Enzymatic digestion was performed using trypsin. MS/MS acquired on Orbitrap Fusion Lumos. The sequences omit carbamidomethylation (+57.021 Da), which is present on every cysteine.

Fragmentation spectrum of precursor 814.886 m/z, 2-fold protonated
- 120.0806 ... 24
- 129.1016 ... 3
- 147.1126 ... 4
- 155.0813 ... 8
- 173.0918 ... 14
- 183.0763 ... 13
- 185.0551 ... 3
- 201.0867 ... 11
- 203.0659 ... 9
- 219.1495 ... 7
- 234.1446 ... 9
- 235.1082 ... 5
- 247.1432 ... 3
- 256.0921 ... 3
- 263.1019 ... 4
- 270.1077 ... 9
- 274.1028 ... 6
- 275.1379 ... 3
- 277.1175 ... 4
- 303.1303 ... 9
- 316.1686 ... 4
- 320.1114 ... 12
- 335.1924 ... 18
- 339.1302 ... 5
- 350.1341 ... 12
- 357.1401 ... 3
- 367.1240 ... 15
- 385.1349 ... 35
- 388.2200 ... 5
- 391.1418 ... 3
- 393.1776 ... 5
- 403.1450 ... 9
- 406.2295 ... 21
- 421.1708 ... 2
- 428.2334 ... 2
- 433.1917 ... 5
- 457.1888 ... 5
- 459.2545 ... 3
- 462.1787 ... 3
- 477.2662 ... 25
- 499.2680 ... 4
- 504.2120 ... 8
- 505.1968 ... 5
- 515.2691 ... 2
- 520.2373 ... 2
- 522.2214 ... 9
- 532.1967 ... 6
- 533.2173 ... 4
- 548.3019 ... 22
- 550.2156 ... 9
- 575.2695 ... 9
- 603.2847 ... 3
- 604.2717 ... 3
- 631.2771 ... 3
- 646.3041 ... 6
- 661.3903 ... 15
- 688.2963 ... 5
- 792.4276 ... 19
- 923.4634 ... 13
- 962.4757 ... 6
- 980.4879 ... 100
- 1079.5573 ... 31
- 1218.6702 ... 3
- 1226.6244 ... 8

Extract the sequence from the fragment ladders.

The neutral mass of the precursor (m/z 814.886, 2+) is 1627.757 Da.

Series: y; read from: C-terminus; start: water plus a proton (19.018):
y1 147.1126: +128.0948 = K
y2 234.1446: +87.0320 = S
y3 335.1924: +101.0478 = T
y4 406.2295: +71.0371 = A
y5 477.2662: +71.0367 = A
y6 548.3019: +71.0357 = A
y7 661.3903: +113.0884 = L/I
y8 792.4276: +131.0373 = M
y9 923.4634: +131.0358 = M
y10 980.4879: +57.0245 = G
y11 1079.5573: +99.0694 = V
y12 1226.6244: +147.0671 = F
The gap from the last y ion to the whole peptide (MH+) is 402.14, which corresponds to a gap, not read here

b ions, from the N-terminus, starting at a proton (1.007):
b2 201.0867: +200.0794 = a gap consistent with A + E
b4 403.1450: +202.0583 = a gap consistent with A + M, or D + S
b5 550.2156: +147.0706 = F

Result: [200.0794][202.0583]FVGMMLAAATSK, incomplete where a mass is shown. Read L as L or I.

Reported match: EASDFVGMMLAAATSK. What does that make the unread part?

Gap 200.0794 -> EA (200.080)
Gap 202.0583 -> SD (202.059)
The peptide's calculated mass is 1627.759 Da.

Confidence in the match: 0.99
Identified fragments:
| m/z | ion |
|---|---|
| 147.1126 | y1 |
| 234.1446 | y2 |
| 335.1924 | y3 |
| 406.2295 | y4 |
| 477.2662 | y5 |
| 548.3019 | y6 |
| 661.3903 | y7 |
| 792.4276 | y8 |
| 923.4634 | y9 |
| 980.4879 | y10 |
| 1079.5573 | y11 |
| 1226.6244 | y12 |
| 201.0867 | b2 |
| 403.1450 | b4 |
| 550.2156 | b5 |
| 129.1016 | y1-H2O |
| 388.2200 | y4-H2O |
| 459.2545 | y5-H2O |
| 962.4757 | y10-H2O |
| 183.0763 | b2-H2O |
| 270.1077 | b3-H2O |
| 385.1349 | b4-H2O |
| 631.2771 | b6-H2O |
| 688.2963 | b7-H2O |
| 173.0918 | a2 |
| 522.2214 | a5 |
| 185.0551 | SD-H2O internal |
| 203.0659 | SD internal |
| 219.1495 | FV-CO internal |
| 235.1082 | DF-CO internal |
| 247.1432 | FV internal |
| 256.0921 | ASD-H2O internal |
| 263.1019 | DF internal |
| 274.1028 | ASD internal |
| 316.1686 | MLA internal |
| 320.1114 | GMM internal |
| 350.1341 | SDF internal |
| 421.1708 | ASDF internal |
| 433.1917 | GMML internal |
| 120.0806 | Imm-F |